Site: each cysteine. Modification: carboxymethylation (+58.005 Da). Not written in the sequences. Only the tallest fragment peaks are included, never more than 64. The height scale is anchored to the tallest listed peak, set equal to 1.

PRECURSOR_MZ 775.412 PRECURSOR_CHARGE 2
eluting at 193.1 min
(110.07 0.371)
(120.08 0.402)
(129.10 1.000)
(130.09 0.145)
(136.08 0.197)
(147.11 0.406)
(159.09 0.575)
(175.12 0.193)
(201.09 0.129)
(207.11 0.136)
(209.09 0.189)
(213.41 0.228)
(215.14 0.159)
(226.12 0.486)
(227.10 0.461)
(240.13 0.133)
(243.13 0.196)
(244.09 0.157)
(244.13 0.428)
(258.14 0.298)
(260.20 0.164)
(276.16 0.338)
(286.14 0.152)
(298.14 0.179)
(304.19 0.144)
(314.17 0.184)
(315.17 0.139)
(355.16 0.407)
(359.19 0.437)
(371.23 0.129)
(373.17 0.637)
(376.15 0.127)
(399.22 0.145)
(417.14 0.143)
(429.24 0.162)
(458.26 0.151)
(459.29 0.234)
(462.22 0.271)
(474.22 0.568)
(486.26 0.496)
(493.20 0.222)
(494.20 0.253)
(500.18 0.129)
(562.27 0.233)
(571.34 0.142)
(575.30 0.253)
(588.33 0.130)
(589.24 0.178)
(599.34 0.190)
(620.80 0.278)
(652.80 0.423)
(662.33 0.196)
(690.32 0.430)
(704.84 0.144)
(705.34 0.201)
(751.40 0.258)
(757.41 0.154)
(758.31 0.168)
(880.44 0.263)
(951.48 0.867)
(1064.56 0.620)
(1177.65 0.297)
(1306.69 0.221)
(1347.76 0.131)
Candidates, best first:
1. DKEIIAEYEAQIK 99%
Modifications: none; Calculated mass: 1548.8035 Da; Intensity explained: 47%; Backbone bonds with an ion: 10 of 12; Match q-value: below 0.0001
Fragment ions:
- 129.10: y1-H2O
- 130.09: y1-NH3
- 136.08: immonium Y
- 147.11: y1
- 226.12: b2-H2O
- 227.10: b2-NH3
- 244.13: b2
- 260.20: y2
- 314.17: internal-IAE
- 355.16: b3-H2O
- 371.23: y3-NH3
- 373.17: b3
- 458.26: a4
- 459.29: y4
- 486.26: b4
- 588.33: y5
- 599.34: b5
- 751.40: y6
- 880.44: y7
- 951.48: y8
- 1064.56: y9
- 1177.65: y10
- 1306.69: y11

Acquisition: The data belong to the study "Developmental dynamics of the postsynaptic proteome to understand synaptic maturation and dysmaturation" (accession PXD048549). Species in the dataset: Callithrix jacchus and Mus musculus. The sample: health: normal; time: adult; extract: postsynaptic density fraction. The enzyme used for digestion was trypsin. How were the spectra acquired? On Q Exactive HF-X, using HCD.